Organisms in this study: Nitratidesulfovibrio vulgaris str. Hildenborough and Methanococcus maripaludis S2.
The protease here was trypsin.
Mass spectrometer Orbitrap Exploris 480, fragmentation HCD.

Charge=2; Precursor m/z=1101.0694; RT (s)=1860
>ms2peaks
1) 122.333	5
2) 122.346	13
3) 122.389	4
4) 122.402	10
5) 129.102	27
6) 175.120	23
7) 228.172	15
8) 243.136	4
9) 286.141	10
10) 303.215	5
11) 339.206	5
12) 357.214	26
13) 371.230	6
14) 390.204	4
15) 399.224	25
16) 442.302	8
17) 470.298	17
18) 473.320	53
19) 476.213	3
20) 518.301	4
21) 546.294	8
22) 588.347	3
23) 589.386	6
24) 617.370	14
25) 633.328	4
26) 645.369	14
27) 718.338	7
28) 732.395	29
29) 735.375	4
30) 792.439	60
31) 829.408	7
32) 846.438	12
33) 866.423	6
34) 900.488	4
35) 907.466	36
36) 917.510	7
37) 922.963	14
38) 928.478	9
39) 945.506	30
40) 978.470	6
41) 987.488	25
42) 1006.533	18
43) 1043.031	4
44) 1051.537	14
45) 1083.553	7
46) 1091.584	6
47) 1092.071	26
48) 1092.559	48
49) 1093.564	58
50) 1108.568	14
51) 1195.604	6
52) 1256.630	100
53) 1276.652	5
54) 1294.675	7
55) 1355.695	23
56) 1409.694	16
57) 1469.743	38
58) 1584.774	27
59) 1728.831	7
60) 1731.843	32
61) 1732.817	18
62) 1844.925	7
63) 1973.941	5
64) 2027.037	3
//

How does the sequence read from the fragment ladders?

Since the precursor at m/z 1101.0694 has charge 2+, its neutral mass is 2200.124 Da.

y ladder, read from the C-terminal end, beginning with water plus a proton (19.018):
y1 175.120: +156.102 = R
y2 303.215: +128.095 = K
y4 473.320: +170.105 = a gap (could be A + V, or G + L/I, in either order)
y5 588.347: +115.027 = D
y6 645.369: +57.022 = G
y7 792.439: +147.070 = F
y8 907.466: +115.027 = D
y9 1006.533: +99.067 = V
y10 1093.564: +87.031 = S
y11 1256.630: +163.066 = Y
y12 1355.695: +99.065 = V
y13 1469.743: +114.048 = N
y14 1584.774: +115.031 = D
y15 1731.843: +147.069 = F
y16 1844.925: +113.082 = L/I
Whole peptide (MH+) minus the last y ion: 356.21 = a stretch of undetermined residues

b series, read from the N-terminus, starting from a proton (1.007):
b2 228.172: +227.165 = a gap (could be K + V, in either order)
b3 357.214: +129.042 = E
b4 470.298: +113.084 = L/I
b5 617.370: +147.072 = F
b6 732.395: +115.025 = D
b7 846.438: +114.043 = N
b8 945.506: +99.068 = V
b9 1108.568: +163.062 = Y
b10 1195.604: +87.036 = S
b11 1294.675: +99.071 = V
b12 1409.694: +115.019 = D

Together the steps give <227.165>ELFDNVYSVDFGD<170.105>KR, with each open stretch written as its mass. L is written for L/I.

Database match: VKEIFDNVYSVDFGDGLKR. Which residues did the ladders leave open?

- VK: calculated 227.163, observed 227.165
- GL: calculated 170.106, observed 170.105
Whole peptide: calculated 2200.116 Da, measured 2200.124.

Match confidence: 99%
Peaks accounted for:
m/z 175.120: y1
m/z 228.172: b2
m/z 243.136: internal EI
m/z 286.141: internal DGL
m/z 303.215: y2
m/z 339.206: b3-H2O
m/z 357.214: b3
m/z 371.230: internal KEI
m/z 390.204: internal EIF
m/z 442.302: a4
m/z 470.298: b4
m/z 473.320: y4
m/z 476.213: internal FDNV
m/z 518.301: internal KEIF
m/z 588.347: y5
m/z 617.370: b5
m/z 645.369: y6
m/z 732.395: b6
m/z 735.375: y13^2
m/z 792.439: y7
m/z 829.408: b7-NH3
m/z 846.438: b7
m/z 866.423: y15^2
m/z 907.466: y8
m/z 917.510: a8
m/z 922.963: y16^2
m/z 928.478: b8-NH3
m/z 945.506: b8
m/z 987.488: y17^2
m/z 1006.533: y9
m/z 1051.537: y18^2
m/z 1092.071: parent-H2O^2
m/z 1092.559: parent-NH3^2
m/z 1093.564: y10
m/z 1108.568: b9
m/z 1195.604: b10
m/z 1256.630: y11
m/z 1276.652: b11-H2O
m/z 1294.675: b11
m/z 1355.695: y12
m/z 1409.694: b12
m/z 1469.743: y13
m/z 1584.774: y14
m/z 1728.831: b15
m/z 1731.843: y15
m/z 1844.925: y16